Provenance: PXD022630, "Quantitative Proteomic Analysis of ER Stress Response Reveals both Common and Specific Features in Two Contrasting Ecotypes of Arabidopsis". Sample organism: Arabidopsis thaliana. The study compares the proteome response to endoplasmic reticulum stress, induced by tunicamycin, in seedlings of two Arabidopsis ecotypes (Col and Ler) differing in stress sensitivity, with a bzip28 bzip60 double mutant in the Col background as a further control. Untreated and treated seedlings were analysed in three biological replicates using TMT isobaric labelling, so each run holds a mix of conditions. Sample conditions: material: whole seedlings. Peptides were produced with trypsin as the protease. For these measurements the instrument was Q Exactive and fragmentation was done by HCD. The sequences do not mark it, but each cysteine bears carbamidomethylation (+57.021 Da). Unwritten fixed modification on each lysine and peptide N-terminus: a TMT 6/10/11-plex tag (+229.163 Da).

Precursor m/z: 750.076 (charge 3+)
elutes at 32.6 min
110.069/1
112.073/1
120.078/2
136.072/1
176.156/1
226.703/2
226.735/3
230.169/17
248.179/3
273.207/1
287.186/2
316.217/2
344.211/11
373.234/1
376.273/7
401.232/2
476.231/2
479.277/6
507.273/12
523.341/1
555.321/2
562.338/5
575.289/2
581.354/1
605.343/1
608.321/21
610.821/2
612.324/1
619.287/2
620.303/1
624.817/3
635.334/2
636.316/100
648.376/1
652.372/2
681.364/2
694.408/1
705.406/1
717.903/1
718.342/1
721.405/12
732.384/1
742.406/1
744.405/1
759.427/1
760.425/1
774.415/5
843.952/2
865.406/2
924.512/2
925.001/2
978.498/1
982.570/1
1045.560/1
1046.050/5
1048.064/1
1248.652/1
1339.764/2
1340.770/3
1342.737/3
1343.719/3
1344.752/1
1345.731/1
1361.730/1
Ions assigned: y1 +K at 376.27; y3 +GE at 562.34; y5 +PD at 774.42; y15++ at 924.51; b1 +G at 287.19; b2 +N at 401.23; b4 +PN at 612.32; b10 at 1248.65; b11 +I at 1361.73; y7-H2O at 982.57; y12-H2O++ at 760.43; b11-H2O at 1343.72; a2 at 373.23; parent-NH3+++ at 744.41; cleaved tag at 230.17; y15++ isotope at 925.00
Assignment: GNPNVTVESVILPDGEK with a sodium ion in place of a proton (+21.982 Da); the site is not settled - uncertain
Precursor neutral mass: 2247.206 Da